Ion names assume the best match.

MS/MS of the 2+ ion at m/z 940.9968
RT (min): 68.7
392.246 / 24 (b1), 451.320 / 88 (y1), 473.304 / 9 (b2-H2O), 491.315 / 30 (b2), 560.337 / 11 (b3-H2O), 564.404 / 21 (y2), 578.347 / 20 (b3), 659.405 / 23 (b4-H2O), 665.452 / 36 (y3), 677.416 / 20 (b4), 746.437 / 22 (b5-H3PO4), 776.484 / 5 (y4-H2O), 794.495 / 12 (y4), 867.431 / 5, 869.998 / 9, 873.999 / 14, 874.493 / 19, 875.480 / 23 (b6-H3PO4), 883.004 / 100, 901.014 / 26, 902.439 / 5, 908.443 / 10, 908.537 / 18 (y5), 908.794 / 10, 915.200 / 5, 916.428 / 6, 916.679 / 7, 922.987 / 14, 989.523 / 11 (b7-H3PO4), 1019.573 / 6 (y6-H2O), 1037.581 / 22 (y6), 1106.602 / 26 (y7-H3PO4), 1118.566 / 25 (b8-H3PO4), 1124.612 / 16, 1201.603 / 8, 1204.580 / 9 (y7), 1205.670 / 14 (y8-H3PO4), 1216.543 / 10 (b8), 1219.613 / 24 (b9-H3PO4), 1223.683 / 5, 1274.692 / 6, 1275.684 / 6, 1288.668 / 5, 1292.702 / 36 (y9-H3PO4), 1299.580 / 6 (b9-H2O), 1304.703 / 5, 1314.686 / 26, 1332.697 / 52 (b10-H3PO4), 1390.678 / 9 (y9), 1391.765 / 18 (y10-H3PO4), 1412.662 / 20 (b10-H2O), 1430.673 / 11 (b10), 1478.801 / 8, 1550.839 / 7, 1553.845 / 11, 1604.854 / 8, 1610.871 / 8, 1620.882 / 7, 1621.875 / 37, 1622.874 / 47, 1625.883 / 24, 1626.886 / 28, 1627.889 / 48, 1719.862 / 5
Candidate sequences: {"[TMTpro]-SVSVS[Phospho]ENETIK[TMTpro]": "almost certain, 99%"}
PTMs: a TMTpro tag on the N-terminus, phosphorylation on S5 and a TMTpro tag on K11
Chemical formula: C65[13C]14H136N15[15N]4O30P
Calculated mass: 1879.9789 Da
Error: +0.1 ppm
Source protein: Inner membrane complex protein 1f, putative (PF3D7_1351700, A0A5K1K988)
Position in protein: 540-550
Species: Plasmodium falciparum
Order taken from the database: none

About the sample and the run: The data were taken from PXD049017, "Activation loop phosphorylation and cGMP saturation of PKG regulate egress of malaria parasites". The specimen is from Plasmodium falciparum 3D7. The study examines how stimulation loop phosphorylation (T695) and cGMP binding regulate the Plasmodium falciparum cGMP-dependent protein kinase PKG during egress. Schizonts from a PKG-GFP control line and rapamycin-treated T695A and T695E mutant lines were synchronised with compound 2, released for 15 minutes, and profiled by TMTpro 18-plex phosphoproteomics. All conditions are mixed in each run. Proteins were cut into peptides with trypsin. Run on Orbitrap Eclipse, fragmented with CID.